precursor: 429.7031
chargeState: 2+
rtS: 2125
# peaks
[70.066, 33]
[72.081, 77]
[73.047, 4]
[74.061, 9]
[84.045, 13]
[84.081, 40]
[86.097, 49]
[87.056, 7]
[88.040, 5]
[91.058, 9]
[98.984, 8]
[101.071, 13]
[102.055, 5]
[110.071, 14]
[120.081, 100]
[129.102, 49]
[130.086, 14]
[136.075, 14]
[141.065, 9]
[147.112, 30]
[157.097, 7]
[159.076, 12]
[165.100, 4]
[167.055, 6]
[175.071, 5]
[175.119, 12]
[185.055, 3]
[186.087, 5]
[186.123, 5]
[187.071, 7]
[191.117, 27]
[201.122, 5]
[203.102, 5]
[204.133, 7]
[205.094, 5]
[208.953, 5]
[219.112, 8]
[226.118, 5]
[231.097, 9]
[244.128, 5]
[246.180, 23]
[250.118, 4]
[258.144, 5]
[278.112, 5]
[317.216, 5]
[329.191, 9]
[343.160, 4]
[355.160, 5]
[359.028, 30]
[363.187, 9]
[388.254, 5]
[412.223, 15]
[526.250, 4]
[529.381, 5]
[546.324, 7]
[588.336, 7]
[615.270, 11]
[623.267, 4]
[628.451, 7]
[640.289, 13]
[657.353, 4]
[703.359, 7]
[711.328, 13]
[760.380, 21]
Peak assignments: y1+ (147.112), y3+ (363.187), y4+ (526.250), y5+ (640.289), y6+ (711.328), b2+ (219.112), y1-H2O+ (129.102), y1-NH3+ (130.086), y2-H2O+ (258.144), y5-NH3+ (623.267), a2+ (191.117), Imm-E-H2O (84.045), Imm-K-NH3 (84.081), Imm-N (87.056), Imm-E (102.055), Imm-F (120.081), Imm-Y (136.075)
Peptide: FANYSEK
Est. probability: 99%
Modifications: none
Chemical formula: C39H55N9O13
Calculated monoisotopic mass: 857.3919 Da
Error: -0.3 ppm
Matched intensity: 41%
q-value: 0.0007
Protein match: tRNA (adenine(58)-N(1))-methyltransferase non-catalytic subunit TRM6 (GCD10, P41814)
Residues: 284-290
Likely co-fragmented peptide: VGDAEAGLK [z=2] - b2+ (157.097), y3+ (317.216), b4+ (343.160), y4+ (388.254), y6+ (588.336), y7+ (703.359), y8+ (760.380)

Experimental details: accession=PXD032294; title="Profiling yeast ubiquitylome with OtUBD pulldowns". The material is from Saccharomyces cerevisiae. Sample conditions: material: whole cell lysate, affinity pulldown eluate; medium: YPD; time: mid-exponential phase. Enzymatic digestion was performed using trypsin. Acquisition instrument: Q Exactive.